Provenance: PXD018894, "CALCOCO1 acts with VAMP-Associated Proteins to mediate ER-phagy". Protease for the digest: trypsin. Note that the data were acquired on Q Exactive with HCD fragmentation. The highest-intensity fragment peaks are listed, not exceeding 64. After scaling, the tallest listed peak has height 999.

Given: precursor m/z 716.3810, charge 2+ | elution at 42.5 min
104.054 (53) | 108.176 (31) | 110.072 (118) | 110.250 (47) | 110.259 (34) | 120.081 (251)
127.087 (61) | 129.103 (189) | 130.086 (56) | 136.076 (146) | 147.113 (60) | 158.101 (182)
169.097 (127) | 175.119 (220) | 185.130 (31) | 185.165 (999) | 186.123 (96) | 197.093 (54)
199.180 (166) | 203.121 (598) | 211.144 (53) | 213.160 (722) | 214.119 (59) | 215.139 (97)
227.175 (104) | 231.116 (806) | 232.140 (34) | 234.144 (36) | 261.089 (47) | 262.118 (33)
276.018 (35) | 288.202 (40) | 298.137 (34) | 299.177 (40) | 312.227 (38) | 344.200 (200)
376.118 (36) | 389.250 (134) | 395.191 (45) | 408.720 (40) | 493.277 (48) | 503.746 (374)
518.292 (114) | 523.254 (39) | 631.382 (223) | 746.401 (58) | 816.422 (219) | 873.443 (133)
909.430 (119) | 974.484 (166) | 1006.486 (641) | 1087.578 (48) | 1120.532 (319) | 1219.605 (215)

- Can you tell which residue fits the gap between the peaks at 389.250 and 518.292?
  That is a gap of 129.042, so it matches glutamate (E) (residue mass 129.043).

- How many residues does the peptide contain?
  12 residues long.

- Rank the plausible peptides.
  VIVNPM[+31.9898]DLETIR - strong, 90%

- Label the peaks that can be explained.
  imm. M at 104.054; y1 at 175.119; a2 at 185.165; int. VN-CO at 186.123; b2 at 213.160; int. VN at 214.119; int. TI at 215.139; int. PM[+31.9898] at 261.089; y2 at 288.202; b3 at 312.227; int. PM[+31.9898]D at 376.118; y3 at 389.250; y8++ at 503.746; y4 at 518.292; y5 at 631.382; y6 at 746.401; y7 at 909.430; y8 at 1006.486; y9 at 1120.532; y10 at 1219.605

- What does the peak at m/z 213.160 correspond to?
  m/z 213.160 corresponds to b2, i.e. the first 2 residues (VI), charge 1+.

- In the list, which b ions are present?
  b2 and b3.